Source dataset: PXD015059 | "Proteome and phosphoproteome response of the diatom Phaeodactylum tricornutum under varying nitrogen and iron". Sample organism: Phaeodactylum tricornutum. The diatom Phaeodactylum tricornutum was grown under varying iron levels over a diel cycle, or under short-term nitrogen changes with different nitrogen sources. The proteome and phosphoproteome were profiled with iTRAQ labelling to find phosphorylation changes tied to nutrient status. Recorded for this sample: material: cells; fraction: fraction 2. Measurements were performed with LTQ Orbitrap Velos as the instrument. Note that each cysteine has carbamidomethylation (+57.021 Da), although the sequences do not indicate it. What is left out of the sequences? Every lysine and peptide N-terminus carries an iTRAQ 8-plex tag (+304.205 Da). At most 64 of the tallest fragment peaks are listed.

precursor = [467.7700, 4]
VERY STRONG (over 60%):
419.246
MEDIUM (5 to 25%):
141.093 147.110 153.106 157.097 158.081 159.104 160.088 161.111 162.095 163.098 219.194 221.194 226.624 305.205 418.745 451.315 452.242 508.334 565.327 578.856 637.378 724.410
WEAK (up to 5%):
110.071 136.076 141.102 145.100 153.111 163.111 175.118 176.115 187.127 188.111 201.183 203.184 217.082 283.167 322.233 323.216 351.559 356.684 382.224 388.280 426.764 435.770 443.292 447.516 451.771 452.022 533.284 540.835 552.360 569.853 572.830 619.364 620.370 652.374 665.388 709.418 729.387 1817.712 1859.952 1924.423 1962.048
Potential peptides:
#1 M[+15.9949]LM[+15.9949]KSEGK [99%]
PTMs: oxidation on M1 and oxidation on M3
Theoretical neutral mass: 1867.0675 Da
Bonds covered: 7 of 7
Neutral mass: 1867.051 Da
Assignments:
- 451.315: y1+
- 508.334: y2+
- 637.378: y3+
- 724.410: y4+
- 578.856: y5++
- 652.374: y6++
- 452.242: b1+
- 565.327: b2+
- 572.830: b4++
- 619.364: y3-H2O+
- 569.853: y5-H2O++
- 620.370: y6-CH4SO++
- 451.771: precursor-CH4SO++++
- 305.205: intact tag
- 452.022: precursor-CH4SO++++ 13C